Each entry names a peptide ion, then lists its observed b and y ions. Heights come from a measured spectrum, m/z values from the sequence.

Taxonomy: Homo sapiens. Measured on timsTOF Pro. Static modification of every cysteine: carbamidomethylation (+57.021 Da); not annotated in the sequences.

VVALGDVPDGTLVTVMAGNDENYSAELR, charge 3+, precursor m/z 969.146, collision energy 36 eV
270.181|100% [b3]
555.314|54% [b6]
654.382|82% [b7]
735.320|44% [y13++]
738.378|47% [y6]
835.378|77% [y15++]
852.421|49% [y7]
1267.555|58% [y11]

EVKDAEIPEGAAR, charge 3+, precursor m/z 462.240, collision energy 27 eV
357.213|69% [b3]
374.215|60% [y4]
393.206|37% [b7++]
472.240|60% [b4]
503.257|100% [y5]
543.277|45% [b5]
600.310|77% [y6]
628.336|32% [y12++]
672.320|62% [b6]
785.404|72% [b7]
1011.499|63% [b9]

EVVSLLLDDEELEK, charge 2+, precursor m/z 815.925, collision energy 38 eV
229.118|100% [b2]
276.155|51% [y2]
328.187|88% [b3]
389.239|51% [y3]
415.219|56% [b4]
518.282|58% [y4]
528.303|55% [b5]
641.387|55% [b6]
647.325|23% [y5]
754.471|8% [b7]
762.352|59% [y6]
877.379|89% [y7]
990.463|11% [y8]
1103.547|14% [y9]
1216.631|21% [y10]
1303.663|30% [y11]

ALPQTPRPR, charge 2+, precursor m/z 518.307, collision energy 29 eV
272.172|100% [y2]
511.287|61% [b5]
525.326|75% [y4]
626.373|73% [y5]
754.432|42% [y6]
851.485|76% [y7]
861.494|49% [b8]

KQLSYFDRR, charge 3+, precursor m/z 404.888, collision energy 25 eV
257.161|25% [b2]
297.161|52% [y4++]
331.220|69% [y2]
378.693|34% [y5++]
422.209|30% [y6++]
446.247|29% [y3]
478.751|50% [y7++]
542.780|100% [y8++]
593.315|35% [y4]
620.340|31% [b5]
756.379|36% [y5]
843.411|30% [y6]
882.436|14% [b7]

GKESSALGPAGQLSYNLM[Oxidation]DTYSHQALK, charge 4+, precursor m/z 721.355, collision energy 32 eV
414.217|40% [b9++]
459.293|35% [y4]
474.251|74% [y8++]
542.275|81% [b12++]
560.267|25% [b6]
596.352|39% [y5]
605.282|70% [y10++]
673.352|31% [b7]
683.383|44% [y6]
730.373|32% [b8]
800.377|54% [y13++]
843.893|78% [y14++]
846.447|27% [y7]
898.463|32% [b10]
900.435|100% [y15++]
964.465|37% [y16++]
968.459|37% [b19++]
992.975|58% [y17++]
1028.494|11% [y18++]
1062.521|46% [y9]
1105.531|7% [y20++]
1322.641|50% [y11]

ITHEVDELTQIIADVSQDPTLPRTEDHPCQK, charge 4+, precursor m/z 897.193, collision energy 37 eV
435.202|53% [y3]
469.235|36% [b8++]
481.241|38% [b4]
519.759|54% [b9++]
532.255|6% [y4]
580.309|62% [b5]
583.788|44% [b10++]
634.296|47% [y10++]
640.330|43% [b11++]
669.314|35% [y5]
695.336|37% [b6]
696.872|95% [b12++]
732.391|72% [b13++]
741.362|81% [y12++]
784.341|23% [y6]
789.888|80% [y13++]
789.904|100% [b14++]
824.378|56% [b7]
839.438|5% [b15++]
911.431|47% [y15++]
937.463|29% [b8]
954.947|64% [y16++]
1004.481|32% [y17++]
1004.497|51% [b18++]
1038.510|17% [b9]
1061.995|60% [y18++]
1097.513|82% [y19++]
1154.055|66% [y20++]
1166.569|28% [b10]
1267.585|35% [y10]
1279.653|5% [b11]
1392.737|5% [b12]

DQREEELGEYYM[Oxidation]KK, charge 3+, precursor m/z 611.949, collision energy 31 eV
265.122|30% [b4++]
275.208|33% [y2]
329.643|30% [b5++]
374.689|23% [y5++]
394.164|28% [b6++]
422.243|38% [y3]
439.210|17% [y6++]
467.721|31% [y7++]
479.217|21% [b8++]
524.263|28% [y8++]
529.237|12% [b4]
585.307|28% [y4]
658.279|30% [b5]
748.370|42% [y5]
787.322|100% [b6]
795.877|14% [y12++]
844.367|12% [b13++]
859.906|3% [y13++]
877.412|20% [y6]
900.406|30% [b7]
934.434|48% [y7]
957.427|37% [b8]
1047.518|19% [y8]
1086.470|39% [b9]
1412.596|27% [b11]

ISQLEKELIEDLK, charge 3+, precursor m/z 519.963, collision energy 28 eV
260.197|54% [y2]
329.182|53% [b3]
375.224|62% [y3]
471.269|38% [b8++]
494.290|12% [y8++]
504.266|39% [y4]
558.811|49% [y9++]
571.309|57% [b5]
615.353|57% [y10++]
617.350|45% [y5]
679.382|63% [y11++]
699.404|16% [b6]
706.388|51% [b12++]
722.898|100% [y12++]
730.435|6% [y6]
828.446|61% [b7]
859.477|42% [y7]
941.530|13% [b8]
987.572|54% [y8]
1054.614|25% [b9]
1116.615|53% [y9]
1229.699|11% [y10]